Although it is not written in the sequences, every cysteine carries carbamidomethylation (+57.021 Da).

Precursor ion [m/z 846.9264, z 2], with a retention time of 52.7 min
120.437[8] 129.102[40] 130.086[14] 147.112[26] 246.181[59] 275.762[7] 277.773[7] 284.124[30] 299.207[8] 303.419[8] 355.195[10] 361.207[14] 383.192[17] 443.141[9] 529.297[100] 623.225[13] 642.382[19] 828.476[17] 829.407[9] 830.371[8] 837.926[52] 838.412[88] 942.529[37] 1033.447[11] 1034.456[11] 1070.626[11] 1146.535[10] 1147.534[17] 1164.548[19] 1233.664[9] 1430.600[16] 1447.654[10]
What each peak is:
* 129.102 = y(1)-H2O
* 130.086 = y(1)-NH3
* 147.112 = y(1)
* 246.181 = y(2)
* 284.124 = internal PAD
* 361.207 = y(3)
* 383.192 = internal PADV
* 443.141 = b(4)-NH3
* 529.297 = y(5)
* 623.225 = b(5)
* 642.382 = y(6)
* 828.476 = y(8)
* 837.926 = p-H2O++
* 838.412 = p-NH3++
* 942.529 = y(9)
* 1033.447 = b(9)-H2O
* 1034.456 = b(9)-NH3
* 1070.626 = y(10)
* 1146.535 = b(10)-H2O
* 1147.534 = b(10)-NH3
* 1164.548 = b(10)
* 1233.664 = y(11)
* 1447.654 = b(13)
Leading candidate: QSDEYKNSVLPADVK - 0.99
PTMs: none | Error: +1.0 ppm | Explained intensity: 88% | Cleavages seen: 9 of 14 | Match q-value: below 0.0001 | From protein: Transketolase (BATR1942_06975, A0ABM5LWU4) | Taxon: Bacillus atrophaeus | Neutral mass: 1691.838 Da | Order not shown by the fragments: Q1-E4, S8-V9, P11-A12

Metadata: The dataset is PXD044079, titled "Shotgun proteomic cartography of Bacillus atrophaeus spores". The biological material was derived from Bacillus atrophaeus ATCC 9372. Recorded for this sample: strain: ATCC 9372; material: spores; extract: SDS-PAGE single band, trypsin digest. Enzyme: trypsin. Note that the instrument was Q Exactive HF.